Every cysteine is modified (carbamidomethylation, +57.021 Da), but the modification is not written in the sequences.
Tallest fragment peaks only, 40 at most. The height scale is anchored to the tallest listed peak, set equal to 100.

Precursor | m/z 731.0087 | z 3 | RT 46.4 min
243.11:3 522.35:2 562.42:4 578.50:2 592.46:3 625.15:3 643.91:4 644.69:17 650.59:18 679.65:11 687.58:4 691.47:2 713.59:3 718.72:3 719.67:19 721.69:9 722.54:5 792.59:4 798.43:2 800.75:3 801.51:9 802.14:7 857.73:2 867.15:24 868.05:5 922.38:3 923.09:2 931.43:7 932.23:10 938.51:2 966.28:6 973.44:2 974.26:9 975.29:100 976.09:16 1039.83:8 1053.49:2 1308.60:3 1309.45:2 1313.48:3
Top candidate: LESEMEDAYHEHQANLLR(+6.02)
Estimated probability: 0.99
Could also be: n/a
Molecular formula: C86[13C]6H141N27O33S
Calculated mass: 2190.0107 Da
Mass error: -2.9 ppm
Intensity explained: 60%
Bond coverage: 9 of 17
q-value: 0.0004
Source protein: Splicing factor, proline- and glutamine-rich (Sfpq, Q8VIJ6)
Observed mass: 2190.004 Da
Fragment annotation:
- y16++, 975.29
- y14++, 867.15
- y16+++, 650.59
- y16-H2O+++ or y16-NH3+++, 644.69
- y11++, 679.65
- y13++, 801.51
- y17++, 1039.83
- y15++, 931.43
- y10++, 643.91
- y9++, 562.42
- y5, 592.46
- b2, 243.11

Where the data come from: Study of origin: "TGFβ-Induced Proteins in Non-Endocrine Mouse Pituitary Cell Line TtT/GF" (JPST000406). Species of origin: Mus musculus. Experimental condition: strain: TtT/GF; material: cultured cells; silac mix: vehicle (light) and TGFβ (heavy); fraction: fraction 4. Proteolysis was carried out with trypsin. Mass spectrometer: LTQ Orbitrap. Fragment tolerance: 0.5 m/z.